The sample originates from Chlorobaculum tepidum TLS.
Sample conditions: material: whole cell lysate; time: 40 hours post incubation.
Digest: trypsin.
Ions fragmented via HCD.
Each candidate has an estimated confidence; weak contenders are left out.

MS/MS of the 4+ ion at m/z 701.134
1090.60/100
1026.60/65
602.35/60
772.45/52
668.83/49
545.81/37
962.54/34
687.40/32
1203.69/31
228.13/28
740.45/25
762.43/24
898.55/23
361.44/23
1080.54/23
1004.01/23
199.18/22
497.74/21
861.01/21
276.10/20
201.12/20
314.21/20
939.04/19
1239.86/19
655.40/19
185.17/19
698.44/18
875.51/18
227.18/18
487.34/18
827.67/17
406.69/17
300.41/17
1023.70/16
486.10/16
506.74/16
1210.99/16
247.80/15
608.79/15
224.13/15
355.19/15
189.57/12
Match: M[Oxidation]QQGIHTISFVGLGLIGASLM[Oxidation]QALKR - highly likely, 90%
Mods: oxidation on M1 and oxidation on M21
Monoisotopic mass: 2800.5092 Da
Intensity explained: 68%
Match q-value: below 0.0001
Source protein: Prephenate dehydrogenase (tyrA, Q8KG84)
Position in protein: 1-26
Organism: Chlorobaculum tepidum
Precursor neutral mass: 2800.507 Da
Order not shown by the fragments: M1-Q2, Q3-T7, F10-V11, G12-L13, G14-L15, G17-A18, M21-Q22, A23-R26
Matched peaks: 487.34 -> y4, 762.43 -> y6, 875.51 -> y7, 962.54 -> y8, 1090.60 -> y10, 545.81 -> y10(2+), 1203.69 -> y11, 602.35 -> y11(2+), 687.40 -> y13(2+), 772.45 -> y15(2+), 939.04 -> y18(2+), 276.10 -> b2, 406.69 -> b7(2+), 506.74 -> b9(2+), 698.44 -> y6-CH4SO, 898.55 -> y8-CH4SO, 1026.60 -> y10-CH4SO, 655.40 -> y13-CH4SO(2+), 740.45 -> y15-CH4SO(2+), 497.74 -> b9-H2O(2+), 199.18 -> LI-CO internal, 201.12 -> IS internal, 227.18 -> LI internal, 228.13 -> GLG internal